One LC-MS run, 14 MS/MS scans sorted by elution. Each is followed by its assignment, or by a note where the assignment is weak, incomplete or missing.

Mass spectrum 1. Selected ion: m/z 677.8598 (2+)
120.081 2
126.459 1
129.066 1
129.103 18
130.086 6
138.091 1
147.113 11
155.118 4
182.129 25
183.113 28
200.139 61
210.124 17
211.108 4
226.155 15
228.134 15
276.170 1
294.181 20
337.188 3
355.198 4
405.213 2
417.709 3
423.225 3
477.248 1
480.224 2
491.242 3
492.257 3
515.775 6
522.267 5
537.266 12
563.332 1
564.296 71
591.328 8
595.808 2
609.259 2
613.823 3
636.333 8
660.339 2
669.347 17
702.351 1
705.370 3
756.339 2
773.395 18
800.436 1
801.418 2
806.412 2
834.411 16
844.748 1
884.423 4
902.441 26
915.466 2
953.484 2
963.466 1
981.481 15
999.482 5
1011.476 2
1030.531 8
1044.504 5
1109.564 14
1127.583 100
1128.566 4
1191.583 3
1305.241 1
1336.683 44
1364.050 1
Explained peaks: 147.113: y1 +K; 294.181: y2 +F; 423.225: y3 +E; 537.266: y4 +N; 636.333: y5 +V; 773.395: y6 +H; 902.441: y7 +E; 1030.531: y8 +K; 515.775: y8^2; 1127.583: y9 +P; 564.296: y9^2; 613.823: y10^2 +V; 228.134: b2 +QV; 129.103: y1-18; 130.086: y1-17; 276.170: y2-18; 405.213: y3-18; 884.423: y7-18; 1109.564: y9-18; 210.124: b2-18; 211.108: b2-17; 702.351: b6-17; 800.436: b7-18; 801.418: b7-17; 915.466: b8-17; 1044.504: b9-17; 522.267: b9-18^2; 1191.583: b10-17; 595.808: b10-18^2; 200.139: a2; 669.347: precursor-17^2; 226.155: internal PK; 337.188: internal PKE-18; 355.198: internal PKE; 492.257: internal PKEH; 591.328: internal PKEHV; 705.370: internal PKEHVN; 120.081: imm. F
Possible sequences:
1) QVPKEHVNEFK [0.99]
Mods: none | Share of listed intensity explained: 75% | Taxon: Sordaria macrospora | Measured neutral mass: 1353.705 Da | Peptide ends: one end was not made by the enzyme

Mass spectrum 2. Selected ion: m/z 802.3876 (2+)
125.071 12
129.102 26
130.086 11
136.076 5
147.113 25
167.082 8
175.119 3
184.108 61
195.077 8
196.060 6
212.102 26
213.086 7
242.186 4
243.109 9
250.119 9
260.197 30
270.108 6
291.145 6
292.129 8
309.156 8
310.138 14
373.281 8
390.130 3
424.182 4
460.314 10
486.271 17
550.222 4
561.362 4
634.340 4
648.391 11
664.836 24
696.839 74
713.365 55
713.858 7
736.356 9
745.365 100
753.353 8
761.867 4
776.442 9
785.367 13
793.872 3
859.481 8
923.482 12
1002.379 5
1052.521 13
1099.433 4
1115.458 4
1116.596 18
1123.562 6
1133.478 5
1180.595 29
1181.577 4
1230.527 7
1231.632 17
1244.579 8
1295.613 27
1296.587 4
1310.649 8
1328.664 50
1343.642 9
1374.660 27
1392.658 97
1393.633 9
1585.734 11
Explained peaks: 147.113: y1 +K; 260.197: y2 +L; 373.281: y3 +I; 460.314: y4 +S; 561.362: y5 +T; 648.391: y6 +S; 776.442: y7 +Q; 923.482: y8 +M(+15.99); 1052.521: y9 +E; 1123.562: y10 +A; 1180.595: y11 +G; 1295.613: y12 +N(+0.98); 1392.658: y13 +P; 696.839: y13^2; 745.365: y14^2 +P; 212.102: b2 +NP; 309.156: b3 +P; 424.182: b4 +N(+0.98); 129.102: y1-18; 130.086: y1-17; 242.186: y2-18; 859.481: y8-64; 1116.596: y11-64; 1328.664: y13-64; 1374.660: y13-18; 664.836: y13-64^2; 713.365: y14-64^2; 736.356: y14-18^2; 195.077: b2-17; 291.145: b3-18; 292.129: b3-17; 184.108: a2; 793.872: precursor-17^2; 213.086: internal PN(+0.98); 270.108: internal PN(+0.98)G; 310.138: internal PPN(+0.98)
Possible sequences:
1) NPPN(+0.98)GAEM(+15.99)QSTSILK [0.99]
Mods: deamidation on N4 and oxidation on M8 | Share of listed intensity explained: 80% | Taxon: Sordaria macrospora | Measured neutral mass: 1602.761 Da

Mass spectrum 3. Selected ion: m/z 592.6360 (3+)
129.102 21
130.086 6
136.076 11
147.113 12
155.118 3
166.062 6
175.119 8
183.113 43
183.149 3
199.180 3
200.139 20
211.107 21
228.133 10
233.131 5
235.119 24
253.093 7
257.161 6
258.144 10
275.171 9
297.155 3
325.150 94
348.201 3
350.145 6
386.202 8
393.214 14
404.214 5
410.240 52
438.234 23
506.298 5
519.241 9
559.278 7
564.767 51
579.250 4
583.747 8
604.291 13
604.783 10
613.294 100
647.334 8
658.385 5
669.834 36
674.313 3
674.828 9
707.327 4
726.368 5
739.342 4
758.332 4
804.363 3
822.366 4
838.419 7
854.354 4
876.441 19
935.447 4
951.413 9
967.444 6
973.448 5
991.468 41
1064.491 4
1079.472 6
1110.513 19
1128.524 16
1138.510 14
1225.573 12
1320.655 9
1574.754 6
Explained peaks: 147.113: y1 +K; 275.171: y2 +Q; 404.214: y3 +E; 519.241: y4 +D; 647.334: y5 +K; 876.441: y7 +TQ; 991.468: y8 +D; 1128.524: y9 +H; 564.767: y9^2; 1225.573: y10 +P; 613.294: y10^2; 669.834: y11^2 +L; 211.107: b2 +(-18.01)-EV; 325.150: b3 +N; 438.234: b4 +I; 393.214: b7^2 +LPH; 129.102: y1-18; 130.086: y1-17; 257.161: y2-18; 258.144: y2-17; 386.202: y3-18; 973.448: y8-18; 1110.513: y9-18; 604.291: y10-18^2; 604.783: y10-17^2; 1320.655: y11-18; 183.113: a2; 297.155: a3; 410.240: a4; 200.139: internal NI-28; 228.133: internal NI; 235.119: internal PH; 253.093: internal HD; 348.201: internal LPH; 350.145: internal PHD; 579.250: internal PHDTQ
Possible sequences:
1) (-18.01)-EVNILPHDTQKDEQK [0.75]
Measured neutral mass: 1774.886 Da

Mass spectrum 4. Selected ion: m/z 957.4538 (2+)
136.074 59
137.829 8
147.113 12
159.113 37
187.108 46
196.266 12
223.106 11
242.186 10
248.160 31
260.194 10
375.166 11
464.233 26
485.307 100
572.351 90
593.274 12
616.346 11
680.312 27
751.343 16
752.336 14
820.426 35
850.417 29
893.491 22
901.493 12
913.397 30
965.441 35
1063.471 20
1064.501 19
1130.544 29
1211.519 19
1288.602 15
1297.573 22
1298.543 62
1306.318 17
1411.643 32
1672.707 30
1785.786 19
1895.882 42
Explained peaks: 147.113: y1 +K; 248.160: y2 +T; 464.233: y4 +SE; 593.274: y5 +E; 680.312: y6 +S; 751.343: y7 +A; 850.417: y8 +V; 965.441: y9 +D; 1211.519: y11 +N(+0.98)M; 1298.543: y12 +S; 1411.643: y13 +L; 1672.707: y15 +TC(+57.02); 1785.786: y16 +L; 242.186: b2 +KL; 616.346: b5 +TC(+57.02)L
Possible sequences:
1) KLTC(+57.02)LSN(+0.98)MDVASESETK [0.45]
2) KLTC(+57.02)LSNMDVASESETK isolated at M+1 [0.45]
Taxon: Sordaria macrospora | Measured neutral mass: 1912.893 Da

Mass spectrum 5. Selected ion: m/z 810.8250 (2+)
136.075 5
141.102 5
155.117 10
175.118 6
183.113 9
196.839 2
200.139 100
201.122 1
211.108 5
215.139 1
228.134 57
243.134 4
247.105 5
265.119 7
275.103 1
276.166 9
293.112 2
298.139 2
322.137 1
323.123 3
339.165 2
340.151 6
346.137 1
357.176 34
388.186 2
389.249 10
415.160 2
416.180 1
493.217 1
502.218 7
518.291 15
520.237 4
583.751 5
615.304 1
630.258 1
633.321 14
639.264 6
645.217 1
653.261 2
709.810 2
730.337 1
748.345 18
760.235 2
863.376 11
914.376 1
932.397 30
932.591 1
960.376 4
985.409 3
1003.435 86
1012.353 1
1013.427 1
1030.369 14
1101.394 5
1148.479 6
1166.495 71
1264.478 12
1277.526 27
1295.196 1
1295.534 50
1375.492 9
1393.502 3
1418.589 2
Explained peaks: 175.118: y1 +R; 276.166: y2 +T; 389.249: y3 +L; 518.291: y4 +E; 633.321: y5 +D; 748.345: y6 +D; 863.376: y7 +D; 1030.369: y8 +S(+79.97); 1264.478: y10 +YA; 1393.502: y11 +E; 228.134: b2 +NI; 357.176: b3 +E; 520.237: b4 +Y; 615.304: y5-18; 730.337: y6-18; 932.397: y8-98; 1012.353: y8-18; 1003.435: y9-98; 502.218: y9-98^2; 1166.495: y10-98; 583.751: y10-98^2; 1295.534: y11-98; 1375.492: y11-18; 211.108: b2-17; 339.165: b3-18; 340.151: b3-17; 200.139: a2; 215.139: internal LT; 243.134: internal IE; 265.119: internal EY-28; 275.103: internal EY-18; 293.112: internal EY; 136.075: imm. Y
Possible sequences:
1) NIEYAS(+79.97)DDDELTR [0.99]
Mods: phosphorylation on S6 | Share of listed intensity explained: 85% | Taxon: Sordaria macrospora | Measured neutral mass: 1619.635 Da

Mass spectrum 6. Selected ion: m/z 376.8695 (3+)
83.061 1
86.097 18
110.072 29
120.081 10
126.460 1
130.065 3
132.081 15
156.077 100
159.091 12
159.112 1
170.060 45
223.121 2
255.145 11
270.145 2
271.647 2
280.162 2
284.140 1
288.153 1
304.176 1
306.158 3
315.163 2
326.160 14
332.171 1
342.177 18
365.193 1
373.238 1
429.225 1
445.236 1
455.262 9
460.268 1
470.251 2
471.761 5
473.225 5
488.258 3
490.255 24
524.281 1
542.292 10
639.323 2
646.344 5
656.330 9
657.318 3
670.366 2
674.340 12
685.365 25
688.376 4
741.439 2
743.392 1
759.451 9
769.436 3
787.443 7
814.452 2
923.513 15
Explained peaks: 156.077: y1 +H; 255.145: y2 +V; 342.177: y3 +S; 455.262: y4 +L; 542.292: y5 +S; 271.647: y5^2; 471.761: y8^2 +RFP; 490.255: b3 +WRF; 674.340: b5 +PS; 524.281: y5-18; 326.160: b2-17; 473.225: b3-17; 656.330: b5-18; 657.318: b5-17; 646.344: a5; 270.145: internal SLS-18; 288.153: internal SLS; 304.176: internal RF; 488.258: internal RFPS; 86.097: imm. L/I; 110.072: imm. H; 120.081: imm. F; 159.091: imm. W
Possible sequences:
1) WRFPSLSVH [0.99]
Mods: none | Share of listed intensity explained: 66% | Taxon: Sordaria macrospora | Measured neutral mass: 1127.587 Da | Peptide ends: one end was not made by the enzyme

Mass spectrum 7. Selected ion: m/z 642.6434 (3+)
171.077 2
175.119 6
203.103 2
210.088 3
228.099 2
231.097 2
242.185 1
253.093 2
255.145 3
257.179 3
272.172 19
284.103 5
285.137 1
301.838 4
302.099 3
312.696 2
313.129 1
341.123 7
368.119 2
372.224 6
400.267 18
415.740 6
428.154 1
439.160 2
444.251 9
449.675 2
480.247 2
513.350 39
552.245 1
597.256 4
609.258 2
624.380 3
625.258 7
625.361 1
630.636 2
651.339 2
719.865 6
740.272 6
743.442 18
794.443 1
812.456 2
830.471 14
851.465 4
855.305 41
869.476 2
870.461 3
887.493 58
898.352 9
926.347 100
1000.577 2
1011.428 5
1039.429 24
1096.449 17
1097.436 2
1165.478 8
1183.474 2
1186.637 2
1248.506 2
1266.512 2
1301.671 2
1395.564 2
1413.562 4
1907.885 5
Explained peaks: 175.119: y1 +R; 272.172: y2 +P; 400.267: y3 +K; 513.350: y4 +L; 257.179: y4^2; 743.442: y6 +TE; 372.224: y6^2; 830.471: y7 +S; 415.740: y7^2; 887.493: y8 +G; 444.251: y8^2; 1000.577: y9 +I; 1186.637: y11 +DA; 1301.671: y12 +D; 651.339: y12^2; 719.865: y13^2 +H; 284.103: b2 +WN(-17.03); 341.123: b3 +G; 625.258: b5 +FH; 313.129: b5^2; 740.272: b6 +D; 855.305: b7 +D; 428.154: b7^2; 926.347: b8 +A; 1039.429: b9 +I; 1096.449: b10 +G; 1183.474: b11 +S; 1413.562: b13 +TE; 255.145: y2-17; 624.380: y5-18; 625.361: y5-17; 312.696: y5-18^2; 812.456: y7-18; 869.476: y8-18; 870.461: y8-17; 1165.478: b11-18; 1266.512: b12-18; 1395.564: b13-18; 597.256: a5; 898.352: a8; 1011.428: a9; 203.103: internal TE-28; 231.097: internal TE; 242.185: internal LK; 253.093: internal HD; 285.137: internal FH; 302.099: internal DDA; 368.119: internal HDD; 439.160: internal HDDA
Possible sequences:
1) WN(-17.03)GFHDDAIGSTELKPR [0.70]
Measured neutral mass: 1924.908 Da

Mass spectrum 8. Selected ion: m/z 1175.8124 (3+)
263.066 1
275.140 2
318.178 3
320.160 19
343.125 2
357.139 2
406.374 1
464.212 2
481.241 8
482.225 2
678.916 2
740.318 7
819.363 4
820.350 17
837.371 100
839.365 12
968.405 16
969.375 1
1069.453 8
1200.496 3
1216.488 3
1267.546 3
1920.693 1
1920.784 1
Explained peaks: 318.178: y3 +NGK; 481.241: y4 +Y; 740.318: y7 +GSD; 837.371: y8 +P; 968.405: y9 +M; 1069.453: y10 +T; 1200.496: y11 +M; 320.160: b3 +GYV; 969.375: b8; 464.212: y4-17; 819.363: y8-18; 820.350: y8-17; 357.139: internal PGSD
Possible sequences:
1) GYVM(+15.99)SDWNAQHTTNGAANSGMDMTMPGSDYNGK isolated at M+1 [0.50]
2) GYVMSDW(+15.99)NAQHTTNGAANSGMDMTMPGSDYNGK isolated at M+1 [0.25]
3) GYVMSDWNAQHTTNGAANSGM(+15.99)DMTMPGSDYNGK isolated at M+1 [0.10]
Taxon: Sordaria macrospora | Measured neutral mass: 3524.415 Da (M+1 peak)

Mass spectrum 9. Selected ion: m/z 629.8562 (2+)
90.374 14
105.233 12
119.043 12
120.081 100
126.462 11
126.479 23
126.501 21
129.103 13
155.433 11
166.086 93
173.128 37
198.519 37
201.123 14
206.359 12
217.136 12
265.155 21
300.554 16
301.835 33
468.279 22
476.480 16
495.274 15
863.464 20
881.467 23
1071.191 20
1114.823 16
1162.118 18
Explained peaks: 166.086: y1 +F; 265.155: y2 +V; 201.123: b2 +SI; 468.279: b5 +GPI; 881.467: b10; 863.464: b10-18; 173.128: a2; 120.081: imm. F
Possible sequences:
1) SIGPIPAGSTLVF [0.90]
Mods: none | Share of listed intensity explained: 51% | Taxon: Sordaria macrospora | Measured neutral mass: 1257.698 Da | Peptide ends: one end was not made by the enzyme

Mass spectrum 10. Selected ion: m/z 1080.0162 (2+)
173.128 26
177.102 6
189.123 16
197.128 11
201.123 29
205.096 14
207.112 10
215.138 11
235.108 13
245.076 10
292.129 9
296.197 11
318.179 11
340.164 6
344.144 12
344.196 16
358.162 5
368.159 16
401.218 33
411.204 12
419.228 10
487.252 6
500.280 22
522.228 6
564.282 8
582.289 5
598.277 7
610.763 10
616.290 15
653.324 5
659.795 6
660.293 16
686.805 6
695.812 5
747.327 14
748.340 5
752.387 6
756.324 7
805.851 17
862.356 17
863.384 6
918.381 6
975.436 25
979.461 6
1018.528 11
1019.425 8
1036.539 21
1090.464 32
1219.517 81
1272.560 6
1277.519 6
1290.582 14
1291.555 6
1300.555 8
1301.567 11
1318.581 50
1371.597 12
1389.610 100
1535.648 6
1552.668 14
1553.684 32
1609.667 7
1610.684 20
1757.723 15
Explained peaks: 189.123: y2 +VA; 487.252: b5; 616.290: b6 +E; 747.327: b7 +M; 862.356: b8 +D; 975.436: b9 +L; 1090.464: b10 +D; 1219.517: b11 +E; 1318.581: b12 +V; 659.795: b12^2; 1389.610: b13 +A; 1552.668: b14 +Y; 1609.667: b15 +G; 752.387: y7-18; 598.277: b6-18; 1300.555: b12-18; 1301.567: b12-17; 1371.597: b13-18; 686.805: b13-17^2; 1535.648: b14-17; 1290.582: a12; 173.128: internal TV-28; 177.102: internal GF-28; 197.128: internal LT-18; 201.123: internal TV; 205.096: internal GF; 207.112: internal AY-28; 215.138: internal LT; 235.108: internal AY; 245.076: internal DE; 292.129: internal AYG; 318.179: internal GFL; 344.144: internal DLD; 368.159: internal YGF; 419.228: internal GFLT
Possible sequences:
1) AETGKEMDLDEVAYGFLTVA [0.99]
Mods: none | Share of listed intensity explained: 66% | Taxon: Sordaria macrospora | Measured neutral mass: 2158.018 Da | Peptide ends: one end was not made by the enzyme

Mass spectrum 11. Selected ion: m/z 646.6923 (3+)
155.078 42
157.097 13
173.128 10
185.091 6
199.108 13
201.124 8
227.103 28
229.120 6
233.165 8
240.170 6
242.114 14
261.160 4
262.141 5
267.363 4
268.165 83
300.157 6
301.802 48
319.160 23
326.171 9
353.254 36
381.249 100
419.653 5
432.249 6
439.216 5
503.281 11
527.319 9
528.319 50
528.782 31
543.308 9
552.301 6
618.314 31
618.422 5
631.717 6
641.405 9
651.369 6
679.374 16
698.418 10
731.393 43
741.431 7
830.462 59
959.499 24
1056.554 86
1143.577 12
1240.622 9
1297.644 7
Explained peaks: 262.141: y2 +DK; 319.160: y3 +G; 432.249: y4 +L; 503.281: y5 +A; 618.314: y6 +D; 731.393: y7 +I; 830.462: y8 +V; 959.499: y9 +E; 1056.554: y10 +P; 528.782: y10^2; 1143.577: y11 +S; 1240.622: y12 +P; 1297.644: y13 +G; 268.165: b3 +(+26.02)-AGL; 381.249: b4 +I; 528.319: b5 +F; 641.405: b6 +I; 698.418: b7 +G; 240.170: a3; 353.254: a4; 157.097: internal PS-28; 185.091: internal PS; 199.108: internal PE-28; 201.124: internal EV-28; 227.103: internal PE; 229.120: internal EV; 233.165: internal IF-28; 242.114: internal GPS; 261.160: internal IF; 300.157: internal IDA; 326.171: internal PEV
Possible sequences:
1) (+26.02)-AGLIFIGPSPEVIDALGDK [0.90]
Mods: an acetaldehyde adduct on the N-terminus | Share of listed intensity explained: 81% | Taxon: Sordaria macrospora | Measured neutral mass: 1937.055 Da

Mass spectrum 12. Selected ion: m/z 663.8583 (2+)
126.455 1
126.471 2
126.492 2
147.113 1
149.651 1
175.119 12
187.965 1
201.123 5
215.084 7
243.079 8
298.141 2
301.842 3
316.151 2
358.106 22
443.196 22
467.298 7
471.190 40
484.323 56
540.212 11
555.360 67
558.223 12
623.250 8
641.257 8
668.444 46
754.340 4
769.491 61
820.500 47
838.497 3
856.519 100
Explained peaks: 175.119: y1 +R; 484.323: y4 +PLV; 555.360: y5 +A; 668.444: y6 +L; 769.491: y7 +T; 856.519: y8 +S; 243.079: b2 +C(+39.99)V; 358.106: b3 +D; 471.190: b4 +L; 558.223: b5 +S; 467.298: y4-17; 540.212: b5-18; 641.257: b6-18; 754.340: b7-18; 215.084: a2; 443.196: a4; 201.123: internal LS; 298.141: internal DLS-18; 316.151: internal DLS
Possible sequences:
1) C(+39.99)VDLSTLAPLVR [0.75]
Measured neutral mass: 1325.702 Da

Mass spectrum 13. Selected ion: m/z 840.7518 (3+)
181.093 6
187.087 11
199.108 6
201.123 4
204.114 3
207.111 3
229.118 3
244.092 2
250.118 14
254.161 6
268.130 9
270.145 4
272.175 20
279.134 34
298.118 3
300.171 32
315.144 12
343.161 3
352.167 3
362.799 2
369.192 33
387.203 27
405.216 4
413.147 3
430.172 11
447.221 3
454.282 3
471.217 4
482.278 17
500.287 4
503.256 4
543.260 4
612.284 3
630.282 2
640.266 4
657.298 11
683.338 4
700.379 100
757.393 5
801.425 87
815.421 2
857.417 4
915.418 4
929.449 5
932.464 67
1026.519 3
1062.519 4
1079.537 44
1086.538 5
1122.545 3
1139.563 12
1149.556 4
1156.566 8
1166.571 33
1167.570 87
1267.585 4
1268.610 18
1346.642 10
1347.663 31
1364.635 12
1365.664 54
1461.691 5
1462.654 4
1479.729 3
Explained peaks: 279.134: y2 +PY; 447.221: y4 +PA; 700.379: y6 +PR; 801.425: y7 +T; 932.464: y8 +M; 1079.537: y9 +F; 1166.571: y10 +S; 300.171: b2 +LW; 387.203: b3 +S; 500.287: b4 +I; 929.449: b7 +WQD; 1156.566: b9 +LN; 1062.519: y9-17; 1346.642: y12-18; 1461.691: y13-17; 369.192: b3-18; 482.278: b4-18; 1139.563: b9-17; 272.175: a2; 199.108: internal PT; 201.123: internal SI; 229.118: internal DL; 244.092: internal QD; 254.161: internal PR; 315.144: internal WQ; 343.161: internal DLN; 430.172: internal WQD; 471.217: internal QDLN; 543.260: internal IWQD
Possible sequences:
1) LWSIWQDLNPTSFMTPRPAPY [0.99]
Mods: none | Share of listed intensity explained: 64% | Taxon: Sordaria macrospora | Measured neutral mass: 2519.234 Da | Peptide ends: one end was not made by the enzyme

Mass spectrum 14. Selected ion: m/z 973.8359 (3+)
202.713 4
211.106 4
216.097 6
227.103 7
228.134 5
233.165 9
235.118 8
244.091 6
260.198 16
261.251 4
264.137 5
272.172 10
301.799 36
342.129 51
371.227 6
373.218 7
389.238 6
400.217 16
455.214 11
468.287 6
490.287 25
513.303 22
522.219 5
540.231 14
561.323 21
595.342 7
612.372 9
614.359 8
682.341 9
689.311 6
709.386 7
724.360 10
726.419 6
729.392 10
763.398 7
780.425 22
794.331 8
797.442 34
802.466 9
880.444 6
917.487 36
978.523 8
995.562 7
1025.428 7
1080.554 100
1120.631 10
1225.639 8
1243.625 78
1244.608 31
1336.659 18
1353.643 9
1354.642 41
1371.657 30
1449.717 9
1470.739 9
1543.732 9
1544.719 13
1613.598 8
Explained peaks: 260.198: y2 +LK; 389.238: y3 +E; 490.287: y4 +T; 561.323: y5 +A; 802.466: y7 +QL; 917.487: y8 +N(+0.98); 1080.554: y9 +Y; 1243.625: y10 +Y; 1371.657: y11 +Q; 1470.739: y12 +V; 400.217: b4; 513.303: b5 +L; 612.372: b6 +V; 726.419: b7 +N; 797.442: b8 +A; 995.562: b10 +PT; 1336.659: b13 +PED; 371.227: y3-18; 1353.643: y11-18; 1354.642: y11-17; 595.342: b6-17; 709.386: b7-17; 780.425: b8-17; 978.523: b10-17; 216.097: internal TN; 227.103: internal PE; 228.134: internal NL; 244.091: internal N(+0.98)Q; 342.129: internal PED; 455.214: internal PEDL; 540.231: internal PTPED; 682.341: internal PEDLVQ
Possible sequences:
1) LATNLVNAPTPEDLVQYYN(+0.98)QLATELK [0.98]
Mods: deamidation on N19 | Share of listed intensity explained: 72% | Taxon: Sordaria macrospora | Measured neutral mass: 2918.486 Da

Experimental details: This one is from Sordaria macrospora. Conditions of this sample: strain: R19027 (wild type); genotype: wild type; genome: PRJNA391581; material: mycelium; time: 7 days; medium: BMM liquid medium; method: trypsin digestion, pH 8. Digestion of the proteins employed trypsin.